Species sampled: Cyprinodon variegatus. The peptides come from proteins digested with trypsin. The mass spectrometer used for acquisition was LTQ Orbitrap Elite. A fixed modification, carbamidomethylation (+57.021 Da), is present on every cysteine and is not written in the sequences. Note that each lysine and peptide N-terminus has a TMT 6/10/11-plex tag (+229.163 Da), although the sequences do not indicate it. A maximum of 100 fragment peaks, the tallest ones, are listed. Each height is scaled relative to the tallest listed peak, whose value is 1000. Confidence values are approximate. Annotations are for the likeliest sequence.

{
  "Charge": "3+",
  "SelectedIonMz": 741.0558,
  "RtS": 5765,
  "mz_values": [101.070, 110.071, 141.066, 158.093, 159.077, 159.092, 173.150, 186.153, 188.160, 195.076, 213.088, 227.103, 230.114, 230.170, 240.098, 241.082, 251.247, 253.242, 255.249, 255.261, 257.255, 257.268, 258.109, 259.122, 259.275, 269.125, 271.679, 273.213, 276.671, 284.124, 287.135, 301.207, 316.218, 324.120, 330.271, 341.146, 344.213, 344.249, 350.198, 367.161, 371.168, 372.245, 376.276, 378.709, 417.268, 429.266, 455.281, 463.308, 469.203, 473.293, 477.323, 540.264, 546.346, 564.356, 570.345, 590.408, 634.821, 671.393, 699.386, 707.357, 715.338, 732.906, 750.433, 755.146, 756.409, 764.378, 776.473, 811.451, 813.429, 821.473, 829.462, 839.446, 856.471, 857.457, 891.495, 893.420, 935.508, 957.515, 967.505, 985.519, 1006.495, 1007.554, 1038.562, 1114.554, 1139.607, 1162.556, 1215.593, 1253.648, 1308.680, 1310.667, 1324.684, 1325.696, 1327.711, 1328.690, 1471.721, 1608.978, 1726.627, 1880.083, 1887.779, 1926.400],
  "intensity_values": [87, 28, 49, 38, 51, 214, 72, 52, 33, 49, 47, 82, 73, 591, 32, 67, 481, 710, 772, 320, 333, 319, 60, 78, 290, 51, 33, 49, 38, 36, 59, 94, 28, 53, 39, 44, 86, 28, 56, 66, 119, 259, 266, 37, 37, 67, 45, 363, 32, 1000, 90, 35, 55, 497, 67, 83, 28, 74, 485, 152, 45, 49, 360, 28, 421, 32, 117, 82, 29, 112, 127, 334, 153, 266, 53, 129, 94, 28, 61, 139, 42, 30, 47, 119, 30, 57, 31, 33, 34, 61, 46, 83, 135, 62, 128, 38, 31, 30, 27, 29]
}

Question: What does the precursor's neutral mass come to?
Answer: 2220.146 Da, found by subtracting 1.00728 from the m/z and multiplying the difference by 3.

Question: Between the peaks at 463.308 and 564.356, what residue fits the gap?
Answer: It works out to 101.048, which fits threonine (T) (residue mass 101.048).

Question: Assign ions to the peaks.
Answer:
ion	m/z
immonium Q	101.070
int GT-H2O	141.066
int GT	159.077
immonium W	159.092
int PE	227.103
int TQ	230.114
intact tag	230.170
int QE-H2O	240.098
int QE	258.109
int GTQ-H2O	269.125
a1	273.213
int PEG	284.124
int GTQ	287.135
b1	301.207
a2	344.249
b2	372.245
y1	376.276
b3-H2O	455.281
y2	463.308
b3	473.293
y3-H2O	546.346
y3	564.356
b4	570.345
a5	671.393
b5	699.386
y4	750.433
b6	756.409
y5	821.473
a7	829.462
b7-H2O	839.446
b7	857.457
y6	935.508
a8	957.515
b8-H2O	967.505
b8	985.519
b9	1114.554
b13	1471.721

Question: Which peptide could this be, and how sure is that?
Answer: AATPEGTQETANAWTSK
Conf.: 0.99
Looks chimeric with: NTFDGELTK, charge 2, m/z 741.92; its peaks: y2 477.323, y3 590.408, b4 707.357, b5 764.378, y5 776.473, y6 891.495, b6 893.420, y7 1038.562, y8 1139.607